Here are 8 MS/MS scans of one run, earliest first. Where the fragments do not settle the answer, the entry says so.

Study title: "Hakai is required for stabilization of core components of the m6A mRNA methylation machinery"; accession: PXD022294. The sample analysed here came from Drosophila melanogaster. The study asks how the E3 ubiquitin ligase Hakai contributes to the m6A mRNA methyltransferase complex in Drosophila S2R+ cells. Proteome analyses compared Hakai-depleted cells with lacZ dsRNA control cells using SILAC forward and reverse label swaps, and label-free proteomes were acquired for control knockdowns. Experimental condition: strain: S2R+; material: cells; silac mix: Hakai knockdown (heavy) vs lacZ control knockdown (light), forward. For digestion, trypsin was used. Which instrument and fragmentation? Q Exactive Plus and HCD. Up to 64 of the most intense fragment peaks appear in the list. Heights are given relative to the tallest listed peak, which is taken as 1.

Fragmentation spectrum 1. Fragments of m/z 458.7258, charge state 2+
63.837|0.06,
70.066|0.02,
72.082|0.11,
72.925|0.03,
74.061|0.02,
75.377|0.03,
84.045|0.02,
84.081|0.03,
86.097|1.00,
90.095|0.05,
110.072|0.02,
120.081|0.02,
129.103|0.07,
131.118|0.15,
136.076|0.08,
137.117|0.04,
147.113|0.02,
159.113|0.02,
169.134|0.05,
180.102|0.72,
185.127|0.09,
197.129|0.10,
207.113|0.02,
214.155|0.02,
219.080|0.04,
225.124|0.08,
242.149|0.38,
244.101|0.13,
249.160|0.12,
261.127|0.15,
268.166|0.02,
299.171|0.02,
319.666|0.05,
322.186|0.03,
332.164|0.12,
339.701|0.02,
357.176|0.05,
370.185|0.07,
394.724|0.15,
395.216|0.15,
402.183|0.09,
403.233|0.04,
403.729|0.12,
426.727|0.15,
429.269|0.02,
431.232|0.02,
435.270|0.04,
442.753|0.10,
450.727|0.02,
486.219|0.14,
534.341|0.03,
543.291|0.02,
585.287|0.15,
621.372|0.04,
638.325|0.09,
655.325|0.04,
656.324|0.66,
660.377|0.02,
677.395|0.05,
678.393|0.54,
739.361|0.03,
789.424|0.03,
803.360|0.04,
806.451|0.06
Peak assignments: immonium V = 72.082, immonium E-H2O = 84.045, immonium L/I = 86.097, y1 = 185.127, b2-CH4SO = 197.129, internal M(ox)A = 219.080, y2-NH3 = 225.124, y2 = 242.149, b2 = 261.127, b3-CH4SO = 268.166, b3 = 332.164, y3 = 357.176, y7-CH4SO^2 = 370.185, y7^2 = 402.183, parent-CH4SO^2 = 426.727, b4 = 431.232, y4 = 486.219, y5 = 585.287, y6 = 656.324, y7-CH4SO = 739.361, y7 = 803.360
Candidate: LM(ox)AVEDGR(+10) [secure, 99%]

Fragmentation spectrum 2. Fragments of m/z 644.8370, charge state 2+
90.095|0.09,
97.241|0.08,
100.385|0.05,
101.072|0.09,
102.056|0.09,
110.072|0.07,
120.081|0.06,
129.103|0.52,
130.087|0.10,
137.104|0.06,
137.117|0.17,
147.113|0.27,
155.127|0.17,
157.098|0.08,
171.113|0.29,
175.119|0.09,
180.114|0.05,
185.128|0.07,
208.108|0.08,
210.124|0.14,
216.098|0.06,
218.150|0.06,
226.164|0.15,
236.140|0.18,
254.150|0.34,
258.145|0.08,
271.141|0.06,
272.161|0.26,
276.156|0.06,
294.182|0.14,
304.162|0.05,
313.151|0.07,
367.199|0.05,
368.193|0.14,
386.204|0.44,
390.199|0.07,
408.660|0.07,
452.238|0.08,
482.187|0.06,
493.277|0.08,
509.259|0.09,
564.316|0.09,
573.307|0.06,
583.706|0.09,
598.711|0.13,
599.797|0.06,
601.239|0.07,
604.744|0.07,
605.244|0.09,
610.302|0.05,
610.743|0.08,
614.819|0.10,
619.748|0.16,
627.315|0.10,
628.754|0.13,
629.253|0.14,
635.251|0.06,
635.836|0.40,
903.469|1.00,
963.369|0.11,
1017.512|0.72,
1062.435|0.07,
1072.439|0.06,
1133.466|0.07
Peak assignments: immonium Q = 101.072, immonium F = 120.081, y1-H2O = 129.103, y1-NH3 = 130.087, y1 = 147.113, b2-H2O = 254.150, internal QAA = 271.141, b2 = 272.161, y2 = 294.182, b3-H2O = 368.193, b3 = 386.204, y8^2 = 452.238, y4 = 493.277, y9^2 = 509.259, y5 = 564.316, y10^2 = 573.307, parent-H2O^2 = 635.836, y8 = 903.469, y9 = 1017.512
Candidate: (ac)-TKNPNQAAQFK [probable, 90%]

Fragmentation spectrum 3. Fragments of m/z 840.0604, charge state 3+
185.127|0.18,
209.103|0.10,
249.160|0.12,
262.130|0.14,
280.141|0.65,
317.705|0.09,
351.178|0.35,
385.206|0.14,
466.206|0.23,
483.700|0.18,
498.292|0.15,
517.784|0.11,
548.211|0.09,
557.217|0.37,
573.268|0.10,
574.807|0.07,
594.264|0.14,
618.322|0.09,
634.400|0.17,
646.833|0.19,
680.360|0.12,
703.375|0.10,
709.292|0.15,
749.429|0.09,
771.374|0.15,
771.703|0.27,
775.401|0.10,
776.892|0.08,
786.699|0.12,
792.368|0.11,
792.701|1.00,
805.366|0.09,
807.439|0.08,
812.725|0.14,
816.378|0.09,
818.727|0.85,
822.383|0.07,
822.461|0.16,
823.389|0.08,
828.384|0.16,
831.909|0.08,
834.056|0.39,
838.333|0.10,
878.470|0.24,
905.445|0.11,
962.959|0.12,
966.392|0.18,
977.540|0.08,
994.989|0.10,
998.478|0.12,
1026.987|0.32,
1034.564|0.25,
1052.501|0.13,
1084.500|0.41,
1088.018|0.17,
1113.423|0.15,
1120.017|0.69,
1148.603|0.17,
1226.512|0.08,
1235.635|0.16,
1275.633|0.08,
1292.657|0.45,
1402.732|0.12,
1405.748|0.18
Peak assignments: y1 = 185.127, internal AH = 209.103, b3-H2O = 262.130, b3 = 280.141, y5^2 = 317.705, b4 = 351.178, y3 = 385.206, b5 = 466.206, b10^2 = 483.700, y4 = 498.292, y9^2 = 517.784, b11-H2O^2 = 548.211, b11^2 = 557.217, y10^2 = 574.807, b7 = 594.264, y11^2 = 618.322, y5 = 634.400, y12^2 = 646.833, y13^2 = 703.375, b8 = 709.292, y6 = 749.429, y14^2 = 776.892, y22^3 = 792.701, y23^3 = 816.378, parent-CH4SO^3 = 818.727, y15-H2O^2 = 831.909, parent-H2O^3 = 834.056, b9 = 838.333, y7 = 878.470, y16^2 = 905.445, y17^2 = 962.959, b10 = 966.392, y8 = 977.540, y19-CH4SO^2 = 994.989, y18^2 = 998.478, y19^2 = 1026.987, y9 = 1034.564, y20-CH4SO^2 = 1052.501, y20^2 = 1084.500, y21-CH4SO^2 = 1088.018, b11 = 1113.423, y21^2 = 1120.017, y10 = 1148.603, b12 = 1226.512, y11 = 1235.635, y12-NH3 = 1275.633, y12 = 1292.657, y13 = 1405.748
Candidate: AAHADGADEQM(ox)LGSNGVEDK(+8)LAER(+10) [secure, 99%]

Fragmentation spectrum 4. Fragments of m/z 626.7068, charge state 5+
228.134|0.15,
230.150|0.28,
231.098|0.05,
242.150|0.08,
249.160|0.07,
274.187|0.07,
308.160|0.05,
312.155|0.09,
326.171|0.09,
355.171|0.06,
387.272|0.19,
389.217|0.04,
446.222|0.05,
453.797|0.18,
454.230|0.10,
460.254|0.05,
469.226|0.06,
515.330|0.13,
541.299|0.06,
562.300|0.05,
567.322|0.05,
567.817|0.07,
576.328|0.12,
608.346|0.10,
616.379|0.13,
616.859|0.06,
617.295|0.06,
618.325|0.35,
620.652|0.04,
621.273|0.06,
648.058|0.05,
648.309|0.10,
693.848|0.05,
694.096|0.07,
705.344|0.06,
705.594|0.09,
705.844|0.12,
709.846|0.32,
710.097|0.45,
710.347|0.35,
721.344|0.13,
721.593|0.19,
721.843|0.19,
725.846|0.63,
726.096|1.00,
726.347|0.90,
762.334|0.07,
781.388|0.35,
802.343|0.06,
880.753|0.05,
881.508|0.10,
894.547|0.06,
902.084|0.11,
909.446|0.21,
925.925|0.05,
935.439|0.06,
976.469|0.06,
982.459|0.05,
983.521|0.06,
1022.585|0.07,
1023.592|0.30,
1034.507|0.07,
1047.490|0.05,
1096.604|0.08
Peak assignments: b2 = 230.150, y2 = 274.187, y3 = 387.272, y4 = 515.330, b5 = 541.299, y5 = 616.379, y22^3 = 902.084, y15^2 = 925.925, y16^2 = 982.459, y9 = 1034.507
Candidate: TKPVDLHM(ox)VELM(diox)EMQHKSDTDTQLVR [outside chance, 25%]; alternatively TKPVDLHM(ox)VELMEM(diox)QHKSDTDTQLVR [outside chance, 15%]; alternatively something unlisted [uncertain, 60%]
Too few site-determining ions to place the modification firmly.

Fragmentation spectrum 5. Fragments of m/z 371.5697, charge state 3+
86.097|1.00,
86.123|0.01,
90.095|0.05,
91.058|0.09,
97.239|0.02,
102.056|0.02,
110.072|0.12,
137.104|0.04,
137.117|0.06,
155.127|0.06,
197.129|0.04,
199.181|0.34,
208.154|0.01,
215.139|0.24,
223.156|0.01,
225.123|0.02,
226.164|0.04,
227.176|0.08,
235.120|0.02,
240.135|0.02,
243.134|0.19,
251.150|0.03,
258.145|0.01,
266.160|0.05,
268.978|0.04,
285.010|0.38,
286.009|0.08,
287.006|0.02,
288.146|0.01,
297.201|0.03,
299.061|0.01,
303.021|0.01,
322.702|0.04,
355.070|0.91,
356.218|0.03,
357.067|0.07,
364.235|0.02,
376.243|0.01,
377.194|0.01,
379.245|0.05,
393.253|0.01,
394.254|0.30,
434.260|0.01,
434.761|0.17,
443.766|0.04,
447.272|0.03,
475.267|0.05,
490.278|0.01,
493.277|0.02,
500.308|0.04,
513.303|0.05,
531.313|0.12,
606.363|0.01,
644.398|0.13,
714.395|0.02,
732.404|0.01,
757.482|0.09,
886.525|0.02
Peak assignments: immonium L/I = 86.097, immonium E = 102.056, immonium H = 110.072, y1-H2O = 137.117, y1 = 155.127, a2 = 199.181, y2-H2O = 208.154, internal LE-CO = 215.139, internal IH-CO = 223.156, internal LE-H2O = 225.123, y2 = 226.164, b2 = 227.176, internal HP = 235.120, internal PAA = 240.135, internal LE = 243.134, internal IH = 251.150, y5^2 = 266.160, y3 = 297.201, y6^2 = 322.702, b3 = 356.218, internal IIH = 364.235, y4-H2O = 376.243, internal HPAA = 377.194, y7^2 = 379.245, y4 = 394.254, y8-H2O^2 = 434.761, y8^2 = 443.766, internal EIIH = 493.277, y9^2 = 500.308, y5 = 531.313, y6 = 644.398, y7 = 757.482, y8 = 886.525
Candidate: LLEIIHPAAK(+8) [secure, 99%]

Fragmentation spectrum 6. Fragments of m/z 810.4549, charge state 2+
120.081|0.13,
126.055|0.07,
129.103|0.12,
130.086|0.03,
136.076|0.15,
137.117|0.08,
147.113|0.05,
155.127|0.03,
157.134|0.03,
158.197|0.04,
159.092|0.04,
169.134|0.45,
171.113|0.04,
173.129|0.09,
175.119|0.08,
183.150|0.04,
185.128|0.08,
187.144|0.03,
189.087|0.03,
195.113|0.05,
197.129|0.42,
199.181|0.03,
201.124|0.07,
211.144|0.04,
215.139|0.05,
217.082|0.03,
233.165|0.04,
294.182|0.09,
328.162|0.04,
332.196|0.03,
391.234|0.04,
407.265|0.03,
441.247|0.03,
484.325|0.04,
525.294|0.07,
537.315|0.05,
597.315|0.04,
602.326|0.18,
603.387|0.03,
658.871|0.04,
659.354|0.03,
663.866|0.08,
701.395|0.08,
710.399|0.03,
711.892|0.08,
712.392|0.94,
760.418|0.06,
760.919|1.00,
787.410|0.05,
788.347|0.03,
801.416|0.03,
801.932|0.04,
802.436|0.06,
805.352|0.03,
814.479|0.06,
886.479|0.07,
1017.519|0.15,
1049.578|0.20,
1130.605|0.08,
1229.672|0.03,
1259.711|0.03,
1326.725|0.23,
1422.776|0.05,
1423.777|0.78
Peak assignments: immonium F = 120.081, a2 = 169.134, y1 = 185.128, internal PP = 195.113, b2 = 197.129, b3 = 294.182, internal NVN = 328.162, y2 = 332.196, b4 = 391.234, internal PPVI = 407.265, internal VQNV = 441.247, b6 = 603.387, y5 = 659.354, y11^2 = 663.866, y12^2 = 712.392, y13^2 = 760.919, y6 = 787.410, y7 = 886.479, y8 = 1017.519, y9 = 1130.605, y10 = 1229.672, y11 = 1326.725, y12 = 1423.777
Candidate: VPPPVIMVQNVNFR(+10) [secure, 99%]

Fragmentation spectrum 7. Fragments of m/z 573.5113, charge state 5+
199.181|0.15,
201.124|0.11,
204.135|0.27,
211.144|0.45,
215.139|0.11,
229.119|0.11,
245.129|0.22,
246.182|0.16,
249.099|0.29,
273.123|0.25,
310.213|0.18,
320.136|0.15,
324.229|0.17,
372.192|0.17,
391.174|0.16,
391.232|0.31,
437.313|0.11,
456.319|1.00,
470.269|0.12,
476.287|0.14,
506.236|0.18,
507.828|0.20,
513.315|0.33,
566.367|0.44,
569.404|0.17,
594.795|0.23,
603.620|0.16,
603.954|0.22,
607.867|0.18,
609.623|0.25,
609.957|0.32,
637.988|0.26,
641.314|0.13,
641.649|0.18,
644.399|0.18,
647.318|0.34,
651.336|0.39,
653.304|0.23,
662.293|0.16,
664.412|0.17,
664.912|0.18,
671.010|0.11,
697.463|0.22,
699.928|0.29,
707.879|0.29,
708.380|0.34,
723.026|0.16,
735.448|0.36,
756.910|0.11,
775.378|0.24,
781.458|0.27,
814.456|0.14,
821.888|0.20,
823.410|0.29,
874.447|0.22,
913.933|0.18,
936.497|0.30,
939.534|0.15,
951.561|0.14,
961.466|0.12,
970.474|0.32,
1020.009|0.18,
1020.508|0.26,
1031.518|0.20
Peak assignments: y2 = 246.182, internal PLV = 310.213, internal IPL = 324.229, y4 = 456.319, y5 = 569.404, b15^3 = 609.623, b15^3 M+1 = 609.957, b16^3 = 647.318, y6 = 697.463, b18^3 = 723.026, b13^2 = 821.888, b15^2 = 913.933, b16-H2O^2 = 961.466, b16^2 = 970.474, b17^2 = 1020.009, b17^2 M+1 = 1020.508
Candidate: M(ox)LHLFGDKLW(diox)SHEPSLVQQIPLVK [outside chance, 30%]; alternatively something unlisted [favoured, 70%]

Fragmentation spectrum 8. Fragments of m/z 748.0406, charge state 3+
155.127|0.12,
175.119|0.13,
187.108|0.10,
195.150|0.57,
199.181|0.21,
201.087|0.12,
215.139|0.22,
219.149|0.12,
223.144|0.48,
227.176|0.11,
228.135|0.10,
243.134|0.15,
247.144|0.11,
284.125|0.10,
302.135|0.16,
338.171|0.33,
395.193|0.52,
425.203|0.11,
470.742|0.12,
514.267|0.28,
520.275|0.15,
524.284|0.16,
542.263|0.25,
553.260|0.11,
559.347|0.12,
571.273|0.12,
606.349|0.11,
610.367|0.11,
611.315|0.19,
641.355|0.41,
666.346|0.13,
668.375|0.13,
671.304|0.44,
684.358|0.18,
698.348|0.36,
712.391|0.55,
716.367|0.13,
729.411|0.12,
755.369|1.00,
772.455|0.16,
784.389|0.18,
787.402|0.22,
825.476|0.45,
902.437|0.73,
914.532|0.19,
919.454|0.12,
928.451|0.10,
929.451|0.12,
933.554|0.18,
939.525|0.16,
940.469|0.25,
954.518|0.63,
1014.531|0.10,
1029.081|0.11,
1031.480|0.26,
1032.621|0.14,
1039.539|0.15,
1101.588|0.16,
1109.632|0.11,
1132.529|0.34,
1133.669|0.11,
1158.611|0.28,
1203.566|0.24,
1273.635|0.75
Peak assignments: y1 = 175.119, a2 = 215.139, b2 = 243.134, internal ATE-H2O = 284.125, internal ATE = 302.135, b4-H2O = 425.203, y4 = 524.284, b5-H2O = 553.260, b5 = 571.273, y5 = 611.315, b6-H2O = 666.346, b6 = 684.358, y6 = 698.348, y7 = 755.369, y8 = 902.437, b8 = 940.469, y9 = 1031.480, b9 = 1039.539, y10 = 1132.529, y11 = 1203.566
Candidate: ELAQ(deam)QIQQVATEFGSSSYVR [favoured, 80%]; alternatively ELAQQ(deam)IQQVATEFGSSSYVR [outside chance, 15%]
Too few site-determining ions to place the modification firmly.